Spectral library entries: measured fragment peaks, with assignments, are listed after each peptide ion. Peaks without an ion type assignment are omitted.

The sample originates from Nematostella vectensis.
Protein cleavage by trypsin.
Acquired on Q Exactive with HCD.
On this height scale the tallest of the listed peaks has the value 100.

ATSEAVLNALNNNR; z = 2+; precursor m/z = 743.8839
145.097 10 a2
155.081 6 b2-H2O
171.077 4 int(TS-H2O)
171.113 4 int(AV)
173.093 13 b2
175.119 9 y1
189.086 5 int(TS)
199.071 6 int(SE-H2O)
201.087 4 int(EA)
217.082 16 int(SE)
242.114 13 b3-H2O
270.109 7 int(SEA-H2O)
288.119 34 int(SEA)
289.161 8 y2
300.155 5 int(EAV)
371.155 16 b4-H2O
387.188 10 int(SEAV)
389.167 14 b4
403.204 10 y3
442.193 15 b5-H2O
460.203 17 b5
500.219 4 y4-NH3
517.247 39 y4
531.277 5 a6
541.261 14 b6-H2O
559.272 13 b6
630.333 31 y5
654.343 4 b7-H2O
684.342 4 y6-NH3
701.368 36 y6
798.383 8 y7-NH3
815.411 87 y7
857.428 5 b9
911.471 10 y8-NH3
928.494 100 y8
1010.534 4 y9-NH3
1027.563 41 y9
1098.602 20 y10
1314.677 6 y12
Certainty: 0.99

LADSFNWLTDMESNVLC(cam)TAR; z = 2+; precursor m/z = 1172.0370
175.119 11 y1
185.128 6 b2
203.066 3 int(DS)
207.112 3 int(SF-CO)
235.108 4 int(SF)
246.156 8 y2
262.119 6 int(FN)
273.135 3 int(NW-CO)
274.103 2 int(ADS)
300.154 7 b3
301.129 7 int(NW)
330.181 5 y3-NH3
347.204 15 y3
349.151 6 int(SFN)
369.176 5 b4-H2O
387.188 6 b4
401.217 3 int(WLT)
414.213 7 int(NWL)
421.172 2 int(ADSF)
448.199 4 int(FNW)
464.176 4 int(DSFN)
490.206 3 y4-NH3
506.262 5 a5
507.234 34 y4
516.250 8 b5-H2O
534.257 4 b5
603.286 7 y5-NH3
620.318 33 y5
631.275 14 b6-NH3
648.301 11 b6
719.388 8 y6
806.383 5 a7
816.370 4 b7-H2O
817.350 17 b7-NH3
833.428 14 y7
834.377 14 b7
920.461 35 y8
930.433 10 b8-NH3
947.460 6 b8
1031.485 4 b9-NH3
1049.503 33 y9
1145.526 2 b10-H2O
1146.515 3 b10-NH3
1163.533 10 b10
1180.544 34 y10
1277.557 2 b11-NH3
1278.540 3 y11-NH3
1295.572 45 y11
1378.609 6 y12-H2O
1396.620 100 y12
1491.682 6 y13-H2O
1509.703 66 y13
1677.787 2 y14-H2O
1678.762 3 y14-NH3
1695.783 26 y14
1792.798 3 y15-NH3
1793.810 3 y15-NH3+i
1809.828 17 y15
1956.898 3 y16
Certainty: 0.99